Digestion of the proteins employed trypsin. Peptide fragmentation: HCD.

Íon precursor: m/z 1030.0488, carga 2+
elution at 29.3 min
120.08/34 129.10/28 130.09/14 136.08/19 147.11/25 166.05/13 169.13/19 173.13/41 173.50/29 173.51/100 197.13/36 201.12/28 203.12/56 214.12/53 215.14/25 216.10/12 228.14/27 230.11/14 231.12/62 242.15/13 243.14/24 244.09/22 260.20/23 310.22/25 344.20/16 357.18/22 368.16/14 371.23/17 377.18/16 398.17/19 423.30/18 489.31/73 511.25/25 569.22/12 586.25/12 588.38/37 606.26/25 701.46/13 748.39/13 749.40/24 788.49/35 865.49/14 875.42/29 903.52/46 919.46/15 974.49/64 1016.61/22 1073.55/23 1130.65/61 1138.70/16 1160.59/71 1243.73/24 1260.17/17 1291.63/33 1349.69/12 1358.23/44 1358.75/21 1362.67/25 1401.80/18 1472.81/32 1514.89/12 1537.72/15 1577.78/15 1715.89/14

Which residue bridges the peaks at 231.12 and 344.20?
Taking the difference yields 113.08, in agreement with leucine or isoleucine (L/I), residue mass 113.08.

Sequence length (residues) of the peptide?
18 residues in total.

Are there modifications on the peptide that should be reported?
No, there is none to report.

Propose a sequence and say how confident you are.
MVLNENDLNLDSIVTQLK 0.99

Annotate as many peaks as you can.
129.10 → y1-H2O
130.09 → y1-NH3
147.11 → y1
203.12 → a2
231.12 → b2
260.20 → y2
344.20 → b3
357.18 → LNE internal
371.23 → y3-NH3
489.31 → y4
588.38 → y5
701.46 → y6
788.49 → y7
903.52 → y8
1016.61 → y9
1130.65 → y10
1243.73 → y11
1358.75 → y12
1472.81 → y13
1715.89 → y15

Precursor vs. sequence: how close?
The theoretical m/z is 1030.0406, which gives an error of +7.9 ppm.